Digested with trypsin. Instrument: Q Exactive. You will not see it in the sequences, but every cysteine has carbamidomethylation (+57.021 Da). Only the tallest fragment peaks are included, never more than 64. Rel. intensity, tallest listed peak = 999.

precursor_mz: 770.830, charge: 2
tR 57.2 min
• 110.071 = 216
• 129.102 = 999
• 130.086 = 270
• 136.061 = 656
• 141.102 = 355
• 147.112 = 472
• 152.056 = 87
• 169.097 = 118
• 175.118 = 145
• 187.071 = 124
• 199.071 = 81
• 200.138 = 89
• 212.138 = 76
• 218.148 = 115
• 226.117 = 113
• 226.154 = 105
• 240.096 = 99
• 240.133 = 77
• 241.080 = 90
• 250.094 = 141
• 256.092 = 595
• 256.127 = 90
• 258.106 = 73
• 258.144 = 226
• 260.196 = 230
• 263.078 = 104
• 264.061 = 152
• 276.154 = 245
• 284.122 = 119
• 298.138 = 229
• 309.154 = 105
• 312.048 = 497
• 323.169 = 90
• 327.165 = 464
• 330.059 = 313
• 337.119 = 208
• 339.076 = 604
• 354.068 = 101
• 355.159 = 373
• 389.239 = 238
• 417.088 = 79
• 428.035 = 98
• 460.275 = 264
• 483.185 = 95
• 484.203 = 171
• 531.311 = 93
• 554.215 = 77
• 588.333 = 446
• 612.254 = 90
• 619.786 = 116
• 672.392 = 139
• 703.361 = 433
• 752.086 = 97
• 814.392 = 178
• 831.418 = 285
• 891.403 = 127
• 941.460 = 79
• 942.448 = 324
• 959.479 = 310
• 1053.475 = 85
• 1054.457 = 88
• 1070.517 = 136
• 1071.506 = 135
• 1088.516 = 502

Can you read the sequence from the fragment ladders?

For the precursor at m/z 770.830 in charge state 2+, the neutral mass is 1539.645 Da.

With water plus a proton (19.018) as the starting point, the y ladder from the C-terminus reads:
y1 147.112: +128.094 = K
y2 276.154: +129.042 = E
y3 389.239: +113.085 = L/I
y4 460.275: +71.036 = A
y5 531.311: +71.036 = A
y6 588.333: +57.022 = G
y7 703.361: +115.028 = D
y8 831.418: +128.057 = Q
y9 959.479: +128.061 = Q
y10 1088.516: +129.037 = E
Subtract the last y ion from the whole peptide (MH+): 452.14 = a stretch of undetermined residues

b fragments, read from the N-terminus, starting with one proton (1.007):
b 187.071: +186.064 = a gap that could be W, or A + D, or E + G
b 354.068: +166.997 = S(+79.97)

b 354.068 plus y 1088.516 differs from the neutral mass plus two protons by 99.08 = V

These singly charged ions give only part of the sequence: [186.064]S[Phospho]VEQQDGAALEK. L stands for leucine or isoleucine, which have the same mass.

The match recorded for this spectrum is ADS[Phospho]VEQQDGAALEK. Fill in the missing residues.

AD accounts for the 186.064 gap (calc. 186.064).
Total: 1539.645 Da calculated, 1539.645 Da from the precursor.

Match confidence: very strong
Explained peaks: y_1-H2O+ = 129.10, y_1-NH3+ = 130.09, y_1+ = 147.11, b_2+ = 187.07, internal EQ-H2O = 240.10, b_3-H3PO4+ = 256.09, internal EQ = 258.11, y_2-H2O+ = 258.14, y_2+ = 276.15, b_3+ = 354.07, b_4-H3PO4+ = 355.16, y_3+ = 389.24, y_4+ = 460.28, b_5-H3PO4+ = 484.20, y_5+ = 531.31, y_6+ = 588.33, b_6-H3PO4+ = 612.25, y_7+ = 703.36, y_8-NH3+ = 814.39, y_8+ = 831.42, y_9-H2O+ = 941.46, y_9-NH3+ = 942.45, y_9+ = 959.48, y_10-H2O+ = 1070.52, y_10+ = 1088.52